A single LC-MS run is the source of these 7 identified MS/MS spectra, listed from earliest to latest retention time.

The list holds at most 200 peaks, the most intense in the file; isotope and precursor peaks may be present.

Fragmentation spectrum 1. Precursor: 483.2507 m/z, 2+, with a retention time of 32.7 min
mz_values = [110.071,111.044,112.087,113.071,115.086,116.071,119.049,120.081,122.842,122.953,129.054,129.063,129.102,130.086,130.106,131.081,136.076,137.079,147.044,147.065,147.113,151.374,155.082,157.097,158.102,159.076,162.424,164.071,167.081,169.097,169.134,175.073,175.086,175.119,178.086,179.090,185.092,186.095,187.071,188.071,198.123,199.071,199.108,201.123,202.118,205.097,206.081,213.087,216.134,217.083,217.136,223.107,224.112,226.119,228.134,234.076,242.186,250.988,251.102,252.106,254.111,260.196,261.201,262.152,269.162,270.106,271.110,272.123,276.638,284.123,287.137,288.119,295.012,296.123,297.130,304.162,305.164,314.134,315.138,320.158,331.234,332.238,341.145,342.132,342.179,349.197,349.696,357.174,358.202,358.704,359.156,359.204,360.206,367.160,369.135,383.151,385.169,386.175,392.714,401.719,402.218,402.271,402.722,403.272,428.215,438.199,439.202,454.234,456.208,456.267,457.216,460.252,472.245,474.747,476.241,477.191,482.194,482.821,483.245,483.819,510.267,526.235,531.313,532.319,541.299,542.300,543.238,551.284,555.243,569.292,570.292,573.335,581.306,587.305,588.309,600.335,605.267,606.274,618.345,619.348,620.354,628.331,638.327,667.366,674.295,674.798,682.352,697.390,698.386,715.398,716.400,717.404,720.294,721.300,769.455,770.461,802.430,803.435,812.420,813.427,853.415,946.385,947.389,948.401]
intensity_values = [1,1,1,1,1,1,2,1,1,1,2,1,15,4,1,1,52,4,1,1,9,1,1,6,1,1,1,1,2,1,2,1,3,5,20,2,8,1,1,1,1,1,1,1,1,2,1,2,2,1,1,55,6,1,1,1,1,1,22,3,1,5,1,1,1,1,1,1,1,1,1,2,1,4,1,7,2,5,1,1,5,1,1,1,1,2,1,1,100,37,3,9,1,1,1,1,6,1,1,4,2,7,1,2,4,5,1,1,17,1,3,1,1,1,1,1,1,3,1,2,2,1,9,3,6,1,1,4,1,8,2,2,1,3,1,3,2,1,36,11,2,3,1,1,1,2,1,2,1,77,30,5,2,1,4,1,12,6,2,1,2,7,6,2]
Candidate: YSPSEAALK
Confidence: almost certain
Assignments:
mz,ion
129.10,y1-H2O
130.09,y1-NH3
130.11,y1-H2O isotope
136.08,imm(Y)
137.08,imm(Y) isotope
147.11,y1
157.10,internal SP-CO
158.10,internal SP-CO isotope
167.08,internal SP-H2O
185.09,internal SP
186.10,internal SP isotope
199.07,internal SE-H2O
217.08,internal SE
223.11,a2
224.11,a2 isotope
242.19,y2-H2O
251.10,b2
252.11,b2 isotope
260.20,y2
261.20,y2 isotope
270.11,internal SEA-H2O
272.12,internal SPS
288.12,internal SEA
296.12,internal PSE-H2O
297.13,internal PSE-H2O isotope
314.13,internal PSE
315.14,internal PSE isotope
320.16,a3
331.23,y3
332.24,y3 isotope
349.20,y7-H2O++
349.70,y7-H2O++ isotope
358.20,y7++
358.70,y7++ isotope
359.16,internal SEAA
359.20,y7++ 2nd isotope
385.17,internal PSEA
386.18,internal PSEA isotope
392.71,y8-H2O++
401.72,y8++
402.22,y8++ isotope
402.27,y4
402.72,y8++ 2nd isotope
403.27,y4 isotope
456.21,internal PSEAA
457.22,internal PSEAA isotope
531.31,y5
532.32,y5 isotope
569.29,internal PSEAAL
570.29,internal PSEAAL isotope
600.34,y6-H2O
618.35,y6
619.35,y6 isotope
620.35,y6 2nd isotope
697.39,y7-H2O
715.40,y7
716.40,y7 isotope
717.40,y7 2nd isotope
802.43,y8
803.44,y8 isotope

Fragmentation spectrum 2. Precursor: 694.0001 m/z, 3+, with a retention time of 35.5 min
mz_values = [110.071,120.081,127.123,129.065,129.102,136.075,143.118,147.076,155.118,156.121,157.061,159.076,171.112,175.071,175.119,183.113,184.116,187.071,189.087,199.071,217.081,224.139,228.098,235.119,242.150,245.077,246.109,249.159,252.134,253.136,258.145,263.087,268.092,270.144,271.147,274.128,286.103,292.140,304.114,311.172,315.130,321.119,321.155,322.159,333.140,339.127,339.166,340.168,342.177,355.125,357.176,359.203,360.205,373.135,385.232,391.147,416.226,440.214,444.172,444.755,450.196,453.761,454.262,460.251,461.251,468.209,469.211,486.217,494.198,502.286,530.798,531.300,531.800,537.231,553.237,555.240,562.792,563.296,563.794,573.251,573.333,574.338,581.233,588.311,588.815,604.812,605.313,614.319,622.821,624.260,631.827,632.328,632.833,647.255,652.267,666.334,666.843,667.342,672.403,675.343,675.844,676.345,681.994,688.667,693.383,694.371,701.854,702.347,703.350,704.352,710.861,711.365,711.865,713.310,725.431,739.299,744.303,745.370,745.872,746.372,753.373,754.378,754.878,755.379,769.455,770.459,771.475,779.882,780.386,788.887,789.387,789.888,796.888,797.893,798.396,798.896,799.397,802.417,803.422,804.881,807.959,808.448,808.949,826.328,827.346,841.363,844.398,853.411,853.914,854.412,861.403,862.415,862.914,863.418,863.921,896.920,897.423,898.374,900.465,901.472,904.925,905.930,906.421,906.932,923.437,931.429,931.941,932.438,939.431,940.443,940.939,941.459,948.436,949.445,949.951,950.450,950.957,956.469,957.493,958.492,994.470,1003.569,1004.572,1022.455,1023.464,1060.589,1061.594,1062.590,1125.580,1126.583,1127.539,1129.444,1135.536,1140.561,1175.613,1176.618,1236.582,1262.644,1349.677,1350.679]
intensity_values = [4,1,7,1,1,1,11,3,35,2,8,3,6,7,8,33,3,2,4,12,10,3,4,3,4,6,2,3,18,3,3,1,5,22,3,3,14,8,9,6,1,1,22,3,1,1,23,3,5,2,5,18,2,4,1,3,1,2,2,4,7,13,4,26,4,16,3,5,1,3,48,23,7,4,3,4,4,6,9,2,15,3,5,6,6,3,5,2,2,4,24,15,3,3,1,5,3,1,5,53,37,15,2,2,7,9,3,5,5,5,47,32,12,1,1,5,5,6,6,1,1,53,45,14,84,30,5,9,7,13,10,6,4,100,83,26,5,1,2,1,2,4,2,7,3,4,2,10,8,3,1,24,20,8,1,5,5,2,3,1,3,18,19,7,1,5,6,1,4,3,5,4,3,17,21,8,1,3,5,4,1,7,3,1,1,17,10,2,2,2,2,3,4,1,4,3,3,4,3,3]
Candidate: [+42.0106]-RASESSASSDGPHPVITPSR
Confidence: highly likely
Assignments:
mz,ion
110.07,imm(H)
147.08,internal SS-CO
157.06,internal SS-H2O
159.08,internal AS
175.07,internal SS
175.12,y1
189.09,internal SE-CO
199.07,internal SE-H2O
217.08,internal SE
228.10,internal SSA-H2O
235.12,internal PH
246.11,internal SSA
286.10,internal SES-H2O
292.14,internal GPH
304.11,internal SES
333.14,internal SSAS
342.18,y3-NH3
359.20,y3
360.21,y3 isotope
385.23,y7++
391.15,internal SESS
444.76,y8-H2O++
453.76,y8++
454.26,y8++ isotope
460.25,y4
461.25,y4 isotope
502.29,y9++
530.80,y10++
531.30,y10++ isotope
531.80,y10++ 2nd isotope
573.33,y5
574.34,y5 isotope
588.31,y11++
588.82,y11++ isotope
622.82,y12-H2O++
631.83,y12++
632.33,y12++ isotope
632.83,y12++ 2nd isotope
666.33,y13-H2O++
672.40,y6
675.34,y13++
675.84,y13++ isotope
676.35,y13++ 2nd isotope
701.85,y14-H2O++
702.35,y14-NH3++
710.86,y14++
711.37,y14++ isotope
711.87,y14++ 2nd isotope
745.37,y15-H2O++
745.87,y15-H2O++ isotope
746.37,y15-H2O++ 2nd isotope
754.38,y15++
754.88,y15++ isotope
755.38,y15++ 2nd isotope
769.46,y7
770.46,y7 isotope
788.89,y16-H2O++
789.39,y16-H2O++ isotope
789.89,y16-H2O++ 2nd isotope
797.89,y16++
798.40,y16++ isotope
798.90,y16++ 2nd isotope
799.40,y16++ 3rd isotope
853.41,y17-H2O++
853.91,y17-H2O++ isotope
854.41,y17-H2O++ 2nd isotope
861.40,b17++
862.42,y17++
862.91,y17++ isotope
863.42,y17++ 2nd isotope
863.92,y17++ 3rd isotope
896.92,y18-H2O++
897.42,y18-H2O++ isotope
905.93,y18++
1003.57,y9
1004.57,y9 isotope
1060.59,y10
1061.59,y10 isotope
1062.59,y10 2nd isotope
1175.61,y11
1176.62,y11 isotope
1262.64,y12
1349.68,y13
1350.68,y13 isotope

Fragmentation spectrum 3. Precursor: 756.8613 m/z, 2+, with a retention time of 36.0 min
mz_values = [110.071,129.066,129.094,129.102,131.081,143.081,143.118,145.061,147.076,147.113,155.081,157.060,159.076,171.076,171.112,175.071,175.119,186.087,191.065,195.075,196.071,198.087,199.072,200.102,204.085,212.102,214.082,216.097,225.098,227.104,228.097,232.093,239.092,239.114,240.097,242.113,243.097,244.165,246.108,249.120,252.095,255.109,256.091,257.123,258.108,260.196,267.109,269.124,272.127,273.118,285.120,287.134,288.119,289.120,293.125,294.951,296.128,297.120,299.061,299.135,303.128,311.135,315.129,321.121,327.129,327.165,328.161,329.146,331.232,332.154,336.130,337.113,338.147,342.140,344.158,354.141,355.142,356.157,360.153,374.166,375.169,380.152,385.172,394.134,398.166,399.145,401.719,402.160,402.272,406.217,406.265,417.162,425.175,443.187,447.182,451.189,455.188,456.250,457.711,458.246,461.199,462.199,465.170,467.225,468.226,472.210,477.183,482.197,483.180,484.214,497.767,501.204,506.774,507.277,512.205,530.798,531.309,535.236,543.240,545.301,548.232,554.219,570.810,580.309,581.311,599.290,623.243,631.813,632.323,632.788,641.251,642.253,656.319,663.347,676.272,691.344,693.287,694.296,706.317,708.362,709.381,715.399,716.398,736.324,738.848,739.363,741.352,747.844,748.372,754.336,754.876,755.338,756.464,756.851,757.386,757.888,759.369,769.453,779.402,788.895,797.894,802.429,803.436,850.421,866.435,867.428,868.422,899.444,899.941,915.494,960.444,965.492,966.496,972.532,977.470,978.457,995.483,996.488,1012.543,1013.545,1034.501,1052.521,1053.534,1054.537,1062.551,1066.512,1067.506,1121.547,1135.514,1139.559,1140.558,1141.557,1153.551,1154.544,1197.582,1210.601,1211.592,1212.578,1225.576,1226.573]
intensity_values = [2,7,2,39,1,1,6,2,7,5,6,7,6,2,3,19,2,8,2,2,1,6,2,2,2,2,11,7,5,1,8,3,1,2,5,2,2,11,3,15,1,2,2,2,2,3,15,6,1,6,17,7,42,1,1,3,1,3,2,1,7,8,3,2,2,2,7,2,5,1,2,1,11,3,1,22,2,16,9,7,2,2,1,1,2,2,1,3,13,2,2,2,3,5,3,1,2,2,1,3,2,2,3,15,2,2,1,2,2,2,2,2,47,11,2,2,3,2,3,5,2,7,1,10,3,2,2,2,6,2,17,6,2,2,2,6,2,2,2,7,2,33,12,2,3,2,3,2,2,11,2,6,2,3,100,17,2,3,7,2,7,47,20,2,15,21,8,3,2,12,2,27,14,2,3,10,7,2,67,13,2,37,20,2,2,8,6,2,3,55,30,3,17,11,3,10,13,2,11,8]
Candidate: AGSSASSYSPSEAALK
Confidence: almost certain
Assignments:
mz,ion
129.07,b2
129.10,y1-H2O
147.11,y1
198.09,b3-H2O
214.08,internal GSS-H2O
216.10,b3
228.10,internal SSA-H2O
232.09,internal GSS
246.11,internal SSA
260.20,y2
285.12,b4-H2O
288.12,internal SEA
289.12,internal SEA isotope
303.13,b4
331.23,y3
356.16,b5-H2O
374.17,b5
375.17,b5 isotope
385.17,internal PSEA
401.72,y8++
402.27,y4
443.19,b6-H2O
461.20,b6
531.31,y5
548.23,b7
693.29,b8-H2O
715.40,y7
716.40,y7 isotope
802.43,y8
803.44,y8 isotope
965.49,y9
966.50,y9 isotope
1034.50,y10-H2O
1052.52,y10
1121.55,y11-H2O
1139.56,y11
1140.56,y11 isotope
1141.56,y11 2nd isotope
1210.60,y12

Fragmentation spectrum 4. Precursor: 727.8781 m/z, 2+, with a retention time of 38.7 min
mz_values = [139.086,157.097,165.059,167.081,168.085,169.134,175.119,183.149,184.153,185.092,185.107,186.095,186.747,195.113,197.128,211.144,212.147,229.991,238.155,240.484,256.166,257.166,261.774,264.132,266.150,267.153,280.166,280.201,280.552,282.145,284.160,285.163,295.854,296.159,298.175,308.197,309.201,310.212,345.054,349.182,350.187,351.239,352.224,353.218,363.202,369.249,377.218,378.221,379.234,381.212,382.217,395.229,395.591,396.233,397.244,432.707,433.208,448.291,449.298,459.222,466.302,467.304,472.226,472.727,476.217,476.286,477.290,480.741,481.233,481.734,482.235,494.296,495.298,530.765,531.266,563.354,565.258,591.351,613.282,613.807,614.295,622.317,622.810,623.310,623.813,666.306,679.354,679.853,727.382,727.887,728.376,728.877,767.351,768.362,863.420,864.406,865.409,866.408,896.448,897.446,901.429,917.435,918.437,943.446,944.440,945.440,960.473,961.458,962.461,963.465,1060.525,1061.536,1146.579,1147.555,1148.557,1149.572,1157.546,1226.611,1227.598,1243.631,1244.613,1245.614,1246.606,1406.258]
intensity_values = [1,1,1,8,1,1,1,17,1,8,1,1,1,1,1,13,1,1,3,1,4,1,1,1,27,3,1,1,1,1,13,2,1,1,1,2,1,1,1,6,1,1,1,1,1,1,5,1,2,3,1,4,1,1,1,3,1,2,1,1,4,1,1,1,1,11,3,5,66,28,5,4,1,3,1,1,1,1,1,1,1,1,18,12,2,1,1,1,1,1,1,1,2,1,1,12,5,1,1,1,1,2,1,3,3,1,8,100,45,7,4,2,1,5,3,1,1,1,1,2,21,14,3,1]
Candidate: PLPSVPPTTTN[+0.9840]SSR
Confidence: almost certain
Assignments:
mz,ion
157.10,internal PS-CO
167.08,internal PS-H2O
168.09,internal PS-H2O isotope
169.13,internal VP-CO
175.12,y1
183.15,a2
184.15,a2 isotope
185.09,internal PS
186.10,internal PS isotope
195.11,internal PP
197.13,internal VP
211.14,b2
212.15,b2 isotope
266.15,internal PSV-H2O
267.15,internal PSV-H2O isotope
280.17,internal LPS-H2O
280.20,a3
284.16,internal PSV
285.16,internal PSV isotope
296.16,internal PPT
298.18,internal LPS
308.20,b3
309.20,b3 isotope
349.18,y3
350.19,y3 isotope
377.22,b4-H2O
378.22,b4-H2O isotope
381.21,internal PSVP
382.22,internal PSVP isotope
395.23,b4
396.23,b4 isotope
397.24,internal LPSV
432.71,y8++
433.21,y8++ isotope
466.30,a5
467.30,a5 isotope
472.23,y9-H2O++
472.73,y9-H2O++ isotope
476.29,b5-H2O
477.29,b5-H2O isotope
481.23,y9++
481.73,y9++ isotope
482.24,y9++ 2nd isotope
494.30,b5
495.30,b5 isotope
530.77,y10++
531.27,y10++ isotope
563.35,a6
565.26,y5
591.35,b6
613.28,internal PPTTTN[+0.9840]
613.81,y12-H2O++
614.30,y12-NH3++
622.81,y12++
623.31,y12++ isotope
623.81,y12++ 2nd isotope
666.31,y6
679.35,y13++
679.85,y13++ isotope
767.35,y7
768.36,y7 isotope
864.41,y8
865.41,y8 isotope
866.41,y8 2nd isotope
943.45,y9-H2O
961.46,y9
962.46,y9 isotope
963.47,y9 2nd isotope
1060.53,y10
1061.54,y10 isotope
1147.56,y11
1148.56,y11 isotope
1226.61,y12-H2O
1244.61,y12
1245.61,y12 isotope
1246.61,y12 2nd isotope

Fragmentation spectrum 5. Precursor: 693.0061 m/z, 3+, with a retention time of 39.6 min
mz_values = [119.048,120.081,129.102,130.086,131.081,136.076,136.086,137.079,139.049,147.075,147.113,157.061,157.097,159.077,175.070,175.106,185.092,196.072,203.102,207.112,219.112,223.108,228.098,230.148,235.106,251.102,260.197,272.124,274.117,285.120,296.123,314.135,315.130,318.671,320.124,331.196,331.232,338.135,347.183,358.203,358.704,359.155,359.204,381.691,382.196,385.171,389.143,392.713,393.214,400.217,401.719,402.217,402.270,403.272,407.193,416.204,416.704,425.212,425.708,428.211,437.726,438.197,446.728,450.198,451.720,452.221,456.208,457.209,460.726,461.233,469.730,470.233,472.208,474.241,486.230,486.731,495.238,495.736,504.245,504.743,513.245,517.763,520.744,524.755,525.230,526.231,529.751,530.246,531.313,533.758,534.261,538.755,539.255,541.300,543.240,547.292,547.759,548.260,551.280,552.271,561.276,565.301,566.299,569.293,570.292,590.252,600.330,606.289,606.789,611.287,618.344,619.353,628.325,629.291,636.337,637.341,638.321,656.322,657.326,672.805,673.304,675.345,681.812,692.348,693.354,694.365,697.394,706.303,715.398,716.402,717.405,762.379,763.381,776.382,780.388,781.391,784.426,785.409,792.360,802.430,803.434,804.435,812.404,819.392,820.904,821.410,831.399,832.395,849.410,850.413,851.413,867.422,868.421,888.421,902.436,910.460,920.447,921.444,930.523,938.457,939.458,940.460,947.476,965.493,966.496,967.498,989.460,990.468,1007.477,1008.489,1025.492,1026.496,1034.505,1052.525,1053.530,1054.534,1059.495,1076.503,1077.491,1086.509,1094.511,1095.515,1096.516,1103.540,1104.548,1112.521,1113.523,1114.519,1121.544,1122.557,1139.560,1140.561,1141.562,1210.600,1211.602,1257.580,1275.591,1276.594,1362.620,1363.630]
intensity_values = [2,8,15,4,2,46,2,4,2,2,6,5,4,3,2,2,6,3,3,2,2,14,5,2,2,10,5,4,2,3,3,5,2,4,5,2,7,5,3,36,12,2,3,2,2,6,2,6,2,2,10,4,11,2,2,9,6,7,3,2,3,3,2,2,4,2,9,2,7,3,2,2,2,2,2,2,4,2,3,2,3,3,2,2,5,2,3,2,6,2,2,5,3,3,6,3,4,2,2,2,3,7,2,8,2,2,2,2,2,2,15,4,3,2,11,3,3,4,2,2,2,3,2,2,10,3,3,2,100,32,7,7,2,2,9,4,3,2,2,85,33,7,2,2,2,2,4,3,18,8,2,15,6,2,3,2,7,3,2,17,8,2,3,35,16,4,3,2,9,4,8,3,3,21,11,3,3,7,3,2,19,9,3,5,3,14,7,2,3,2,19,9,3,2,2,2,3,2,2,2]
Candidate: KTTSFAGSSASSYSPSEAALK
Confidence: almost certain
Assignments:
mz,ion
120.08,imm(F)
129.10,y1-H2O
130.09,y1-NH3
131.08,internal SA-CO
136.08,imm(Y)
137.08,imm(Y) isotope
147.08,internal SS-CO
147.11,y1
157.06,internal SS-H2O
157.10,b3-H2O++
159.08,internal SA
175.07,internal SS
175.11,internal TT-CO
185.09,internal SP
203.10,internal TT
207.11,internal SF-CO
219.11,internal FA
223.11,internal SY-CO
230.15,b2
235.11,internal SF
251.10,internal SY
260.20,y2
272.12,internal SPS
296.12,internal PSE-H2O
314.14,internal PSE
318.67,b6++
320.12,internal SSY-H2O
331.20,b3
331.23,y3
338.14,internal SSY
347.18,b7++
358.20,y7++
358.70,y7++ isotope
359.16,internal SEAA
359.20,y7++ 2nd isotope
381.69,b8-H2O++
382.20,b8-H2O++ isotope
385.17,internal PSEA
392.71,y8-H2O++
393.21,y8-H2O++ isotope
400.22,b4-H2O
401.72,y8++
402.22,y8++ isotope
402.27,y4
403.27,y4 isotope
407.19,internal TSFA
425.21,b9-H2O++
456.21,internal PSEAA
457.21,internal PSEAA isotope
460.73,b10-H2O++
469.73,b10++
470.23,b10++ isotope
474.24,y9-H2O++
504.25,b11-H2O++
504.74,b11-H2O++ isotope
513.25,b11++
517.76,y10-H2O++
531.31,y5
547.29,b5-H2O
547.76,b12-H2O++
548.26,b12-H2O++ isotope
561.28,y11-H2O++
565.30,b5
569.29,internal PSEAAL
570.29,internal PSEAAL isotope
600.33,y6-H2O
618.34,y6
629.29,b13-H2O++
636.34,b6
637.34,b6 isotope
672.81,b14-H2O++
673.30,b14-H2O++ isotope
675.35,b7-H2O
681.81,b14++
697.39,y7-H2O
715.40,y7
716.40,y7 isotope
717.41,y7 2nd isotope
762.38,b8-H2O
763.38,b8-H2O isotope
780.39,b8
781.39,b8 isotope
784.43,y8-H2O
785.41,y8-NH3
802.43,y8
803.43,y8 isotope
804.44,y8 2nd isotope
849.41,b9-H2O
850.41,b9-H2O isotope
851.41,b9-H2O 2nd isotope
867.42,b9
868.42,b9 isotope
910.46,a10
920.45,b10-H2O
921.44,b10-H2O isotope
938.46,b10
939.46,b10 isotope
940.46,b10 2nd isotope
947.48,y9-H2O
965.49,y9
966.50,y9 isotope
967.50,y9 2nd isotope
1007.48,b11-H2O
1008.49,b11-H2O isotope
1025.49,b11
1026.50,b11 isotope
1034.51,y10-H2O
1052.53,y10
1053.53,y10 isotope
1054.53,y10 2nd isotope
1094.51,b12-H2O
1095.52,b12-H2O isotope
1096.52,b12-H2O 2nd isotope
1112.52,b12
1113.52,b12 isotope
1114.52,b12 2nd isotope
1121.54,y11-H2O
1139.56,y11
1140.56,y11 isotope
1141.56,y11 2nd isotope
1210.60,y12
1211.60,y12 isotope
1257.58,b13-H2O
1275.59,b13
1276.59,b13 isotope
1362.62,b14
1363.63,b14 isotope

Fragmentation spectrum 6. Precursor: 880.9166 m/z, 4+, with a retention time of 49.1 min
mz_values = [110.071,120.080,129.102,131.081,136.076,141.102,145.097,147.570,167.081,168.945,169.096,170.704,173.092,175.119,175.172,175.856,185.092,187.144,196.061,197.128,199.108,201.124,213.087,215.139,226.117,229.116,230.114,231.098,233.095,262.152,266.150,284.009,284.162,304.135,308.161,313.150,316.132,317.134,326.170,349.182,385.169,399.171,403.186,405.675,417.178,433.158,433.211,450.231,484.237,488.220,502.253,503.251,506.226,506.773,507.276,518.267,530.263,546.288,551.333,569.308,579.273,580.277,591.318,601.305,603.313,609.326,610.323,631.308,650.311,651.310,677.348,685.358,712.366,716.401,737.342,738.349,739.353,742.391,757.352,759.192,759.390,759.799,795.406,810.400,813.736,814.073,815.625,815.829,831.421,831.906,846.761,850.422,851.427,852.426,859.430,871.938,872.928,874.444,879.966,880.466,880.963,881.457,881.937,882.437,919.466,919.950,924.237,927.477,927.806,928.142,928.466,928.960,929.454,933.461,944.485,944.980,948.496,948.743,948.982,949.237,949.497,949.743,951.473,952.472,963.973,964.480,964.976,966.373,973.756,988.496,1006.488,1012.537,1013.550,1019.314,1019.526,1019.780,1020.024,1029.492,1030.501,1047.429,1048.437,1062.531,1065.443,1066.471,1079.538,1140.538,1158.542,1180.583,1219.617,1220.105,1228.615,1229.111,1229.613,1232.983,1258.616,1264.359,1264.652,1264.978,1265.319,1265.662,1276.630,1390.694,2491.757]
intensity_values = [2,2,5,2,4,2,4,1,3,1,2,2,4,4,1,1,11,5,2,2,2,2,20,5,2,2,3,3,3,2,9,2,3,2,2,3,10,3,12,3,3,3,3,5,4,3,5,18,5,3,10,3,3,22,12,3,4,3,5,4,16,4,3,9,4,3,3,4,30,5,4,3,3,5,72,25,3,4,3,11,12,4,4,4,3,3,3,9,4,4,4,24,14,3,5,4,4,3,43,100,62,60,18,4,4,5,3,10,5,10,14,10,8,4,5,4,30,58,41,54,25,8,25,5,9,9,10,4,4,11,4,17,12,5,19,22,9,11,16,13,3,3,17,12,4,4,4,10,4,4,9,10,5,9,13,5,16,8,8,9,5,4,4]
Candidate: TAMTTDDTEVPAM[+15.9949]TLAPGHAALETQTLSAETSSR
Confidence: highly likely
Assignments:
mz,ion
110.07,imm(H)
145.10,a2
173.09,b2
175.12,y1
226.12,internal APG
262.15,y2
304.14,b3
308.16,internal EVP-H2O
316.13,internal PAM[+15.9949]
317.13,internal PAM[+15.9949] isotope
326.17,internal EVP
349.18,y3
417.18,internal PAM[+15.9949]T
433.16,internal TTDD
433.21,internal AM[+15.9949]TL
450.23,y4
488.22,b5-H2O
506.23,b5
530.26,internal PAM[+15.9949]TL
579.27,y5
580.28,y5 isotope
601.31,internal PAM[+15.9949]TLA
650.31,y6
651.31,y6 isotope
737.34,y7
738.35,y7 isotope
739.35,y7 2nd isotope
850.42,y8
851.43,y8 isotope
852.43,y8 2nd isotope
919.47,y18-H2O++
919.95,y18-NH3++
933.46,y9-H2O
951.47,y9
952.47,y9 isotope
963.97,y19++
964.48,y19++ isotope
964.98,y19++ 2nd isotope
966.37,b9
1047.43,b10-H2O
1048.44,b10-H2O isotope
1062.53,y21-NH3++
1065.44,b10
1079.54,y10
1140.54,y33+++
1180.58,y11
1228.62,y24++
1229.11,y24++ isotope
1229.61,y24++ 2nd isotope

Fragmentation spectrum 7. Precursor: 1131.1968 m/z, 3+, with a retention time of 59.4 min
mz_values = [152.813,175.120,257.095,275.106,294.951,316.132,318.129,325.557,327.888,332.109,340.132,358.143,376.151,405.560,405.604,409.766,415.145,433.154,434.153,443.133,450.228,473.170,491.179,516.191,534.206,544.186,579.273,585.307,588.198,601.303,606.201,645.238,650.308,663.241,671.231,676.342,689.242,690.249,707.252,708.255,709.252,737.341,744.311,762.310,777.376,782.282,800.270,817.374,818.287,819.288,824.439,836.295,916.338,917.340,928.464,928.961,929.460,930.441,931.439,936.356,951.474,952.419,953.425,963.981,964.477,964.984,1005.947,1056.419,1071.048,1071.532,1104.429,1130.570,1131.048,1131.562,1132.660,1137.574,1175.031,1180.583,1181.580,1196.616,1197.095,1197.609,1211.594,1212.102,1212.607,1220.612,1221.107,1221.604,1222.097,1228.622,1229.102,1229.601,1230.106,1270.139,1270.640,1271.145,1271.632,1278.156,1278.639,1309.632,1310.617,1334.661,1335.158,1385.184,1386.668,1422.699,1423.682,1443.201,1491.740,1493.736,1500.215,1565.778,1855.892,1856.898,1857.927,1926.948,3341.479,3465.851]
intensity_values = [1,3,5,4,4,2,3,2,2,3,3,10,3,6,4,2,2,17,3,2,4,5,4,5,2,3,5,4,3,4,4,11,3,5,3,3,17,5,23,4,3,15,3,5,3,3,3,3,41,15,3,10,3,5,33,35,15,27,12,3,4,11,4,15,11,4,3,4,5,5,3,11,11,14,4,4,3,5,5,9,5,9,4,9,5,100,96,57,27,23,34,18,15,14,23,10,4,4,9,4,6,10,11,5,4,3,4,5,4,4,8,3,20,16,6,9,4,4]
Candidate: [+43.0058]-M[+15.9949]TTDDTEVPAMTLAPGHAALETQTLSAETSSR
Confidence: almost certain
Assignments:
mz,ion
175.12,y1
318.13,internal TTD
332.11,internal TDD
433.15,internal TTDD
450.23,y4
579.27,y5
585.31,internal PAMTLA
650.31,y6
737.34,y7
928.46,y18++
928.96,y18++ isotope
929.46,y18++ 2nd isotope
951.47,y9
963.98,y19++
964.48,y19++ isotope
964.98,y19++ 2nd isotope
1071.05,y21++
1180.58,y11
1181.58,y11 isotope
1211.59,y24-H2O++
1212.10,y24-NH3++
1212.61,y24-NH3++ isotope
1220.61,y24++
1221.11,y24++ isotope
1221.60,y24++ 2nd isotope
1222.10,y24++ 3rd isotope
1270.14,y25++
1270.64,y25++ isotope
1271.15,y25++ 2nd isotope
1309.63,y12
1334.66,y26++
1335.16,y26++ isotope
1385.18,y27++
1422.70,y13
1493.74,y14
1500.22,y29++
1855.89,y18
1856.90,y18 isotope
1926.95,y19

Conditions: The sample derives from Homo sapiens. Fragmented by HCD.